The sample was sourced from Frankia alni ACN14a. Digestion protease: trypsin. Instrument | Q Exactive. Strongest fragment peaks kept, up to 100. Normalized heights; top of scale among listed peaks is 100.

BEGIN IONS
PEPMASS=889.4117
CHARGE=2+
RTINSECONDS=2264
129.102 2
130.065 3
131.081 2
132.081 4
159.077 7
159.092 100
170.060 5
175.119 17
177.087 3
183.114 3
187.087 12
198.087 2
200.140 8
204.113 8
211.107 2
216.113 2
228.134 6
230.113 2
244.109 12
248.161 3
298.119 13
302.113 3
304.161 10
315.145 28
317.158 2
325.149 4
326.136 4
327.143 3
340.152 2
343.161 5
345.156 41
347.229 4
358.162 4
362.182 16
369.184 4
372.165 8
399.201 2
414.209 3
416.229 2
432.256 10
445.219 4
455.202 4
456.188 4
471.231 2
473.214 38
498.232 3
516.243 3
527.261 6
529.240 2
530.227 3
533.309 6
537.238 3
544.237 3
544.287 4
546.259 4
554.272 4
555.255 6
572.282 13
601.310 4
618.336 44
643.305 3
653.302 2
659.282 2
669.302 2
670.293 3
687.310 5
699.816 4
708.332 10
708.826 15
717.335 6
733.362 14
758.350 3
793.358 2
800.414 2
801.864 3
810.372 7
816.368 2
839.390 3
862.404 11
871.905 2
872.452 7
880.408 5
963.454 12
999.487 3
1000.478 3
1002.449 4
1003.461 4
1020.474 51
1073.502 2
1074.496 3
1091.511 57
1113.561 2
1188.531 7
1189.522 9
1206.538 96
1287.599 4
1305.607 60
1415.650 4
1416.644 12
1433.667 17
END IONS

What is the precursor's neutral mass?
With 1.00728 as the proton mass, (m/z − 1.00728) × 2 = 1776.809 Da.

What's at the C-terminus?
The residue is arginine (R).

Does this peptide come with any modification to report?
None.

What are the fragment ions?
175.119 [y1 +R], 304.161 [y2 +E], 432.256 [y3 +K], 618.336 [y4 +W], 733.362 [y5 +D], 862.404 [y6 +E], 963.454 [y7 +T], 1020.474 [y8 +G], 1091.511 [y9 +A], 546.259 [y9(2+)], 1206.538 [y10 +D], 1305.607 [y11 +V], 653.302 [y11(2+)], 1433.667 [y12 +Q], 717.335 [y12(2+)], 810.372 [y13(2+) +W], 159.077 [b2 +TG], 345.156 [b3 +W], 473.214 [b4 +Q], 572.282 [b5 +V], 687.310 [b6 +D], 758.350 [b7 +A], 601.310 [y4-17], 1073.502 [y9-18], 1188.531 [y10-18], 1189.522 [y10-17], 1287.599 [y11-18], 1415.650 [y12-18], 1416.644 [y12-17], 708.332 [y12-18(2+)], 708.826 [y12-17(2+)], 801.864 [y13-17(2+)], 327.143 [b3-18], 455.202 [b4-18], 456.188 [b4-17], 554.272 [b5-18], 555.255 [b5-17], 669.302 [b6-18], 131.081 [a2], 317.158 [a3], 445.219 [a4], 544.287 [a5], 880.408 [prec-18(2+)], 200.140 [int(QV-28)], 216.113 [int(GW-28)], 228.134 [int(QV)], 230.113 [int(AGT)], 244.109 [int(GW)], 302.113 [int(DW)], 315.145 [int(WQ)], 343.161 [int(QVD)], 372.165 [int(GWQ)], 471.231 [int(GWQV)], 529.240 [int(WQVD)], 159.092 [Imm-W]

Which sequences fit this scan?
1) TGWQVDAGTEDWKER - 99%

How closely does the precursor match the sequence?
m/z (calc) = 889.4106; error = +1.2 ppm.